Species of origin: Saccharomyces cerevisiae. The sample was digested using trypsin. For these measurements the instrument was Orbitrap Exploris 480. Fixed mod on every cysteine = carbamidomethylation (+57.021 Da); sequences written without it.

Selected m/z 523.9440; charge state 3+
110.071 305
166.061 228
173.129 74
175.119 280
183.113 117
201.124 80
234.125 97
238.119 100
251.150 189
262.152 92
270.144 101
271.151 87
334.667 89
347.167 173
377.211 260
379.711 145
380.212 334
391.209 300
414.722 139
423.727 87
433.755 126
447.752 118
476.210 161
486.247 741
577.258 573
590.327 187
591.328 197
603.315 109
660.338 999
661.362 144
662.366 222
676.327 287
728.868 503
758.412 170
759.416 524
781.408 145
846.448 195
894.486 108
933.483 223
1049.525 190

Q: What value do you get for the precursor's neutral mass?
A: M = (m/z − 1.00728) × 3 = 1568.810 Da.

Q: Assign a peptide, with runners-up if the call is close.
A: IHNRPYLVTEGDR
ID confidence: confident

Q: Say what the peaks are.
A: [(110.071, "Imm-H"), (173.129, "int(VT-CO)"), (175.119, "y1+"), (183.113, "int(VT-H2O)"), (201.124, "int(VT)"), (251.150, "b2+"), (271.151, "int(NR)"), (347.167, "y3+"), (391.209, "b6++"), (447.752, "b7++"), (476.210, "y4+"), (486.247, "y12+++"), (577.258, "y5+"), (603.315, "y10++"), (660.338, "y11++"), (676.327, "y6+"), (728.868, "y12++"), (781.408, "b6+"), (894.486, "b7+"), (1049.525, "y9+")]